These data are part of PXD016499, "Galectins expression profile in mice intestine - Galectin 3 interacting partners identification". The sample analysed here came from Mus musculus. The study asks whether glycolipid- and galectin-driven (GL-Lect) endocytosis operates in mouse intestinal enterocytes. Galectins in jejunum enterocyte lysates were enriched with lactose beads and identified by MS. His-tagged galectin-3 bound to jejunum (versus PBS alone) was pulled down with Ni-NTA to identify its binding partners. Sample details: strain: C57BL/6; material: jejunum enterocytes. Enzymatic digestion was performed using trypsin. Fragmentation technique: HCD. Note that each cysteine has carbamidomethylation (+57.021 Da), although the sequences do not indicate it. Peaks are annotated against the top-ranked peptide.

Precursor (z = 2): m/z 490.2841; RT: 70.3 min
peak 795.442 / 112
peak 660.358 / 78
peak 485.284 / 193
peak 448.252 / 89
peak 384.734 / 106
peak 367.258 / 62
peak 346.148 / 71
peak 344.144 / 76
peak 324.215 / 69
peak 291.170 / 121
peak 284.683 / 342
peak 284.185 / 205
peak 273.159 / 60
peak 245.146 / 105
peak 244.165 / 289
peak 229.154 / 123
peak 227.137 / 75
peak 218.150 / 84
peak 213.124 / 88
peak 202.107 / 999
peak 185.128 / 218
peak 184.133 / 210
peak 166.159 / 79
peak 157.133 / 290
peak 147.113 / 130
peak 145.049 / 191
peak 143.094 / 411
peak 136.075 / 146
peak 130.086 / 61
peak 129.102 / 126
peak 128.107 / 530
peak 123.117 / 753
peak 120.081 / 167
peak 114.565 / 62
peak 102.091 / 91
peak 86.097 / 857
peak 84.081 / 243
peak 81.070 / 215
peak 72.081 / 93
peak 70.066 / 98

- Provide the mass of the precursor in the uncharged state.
  It comes to 978.554 Da, via (m/z − 1.00728) × 2.

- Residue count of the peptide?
  Length: 9 residues.

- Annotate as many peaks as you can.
  147.11: y1 +K
244.17: y2 +P
448.25: y4 +GF
795.44: y7 +SFL
185.13: b2 +IA
129.10: y1-H2O
130.09: y1-NH3
227.14: y2-NH3
157.13: a2
70.07: imm(P)
84.08: imm(K-NH3)
86.10: imm(L/I)
120.08: imm(F)

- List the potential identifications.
  IASFLGFPK - 99%

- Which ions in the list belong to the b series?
  b2.

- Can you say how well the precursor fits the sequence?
  Theory gives m/z 490.2842; the error is then -0.2 ppm.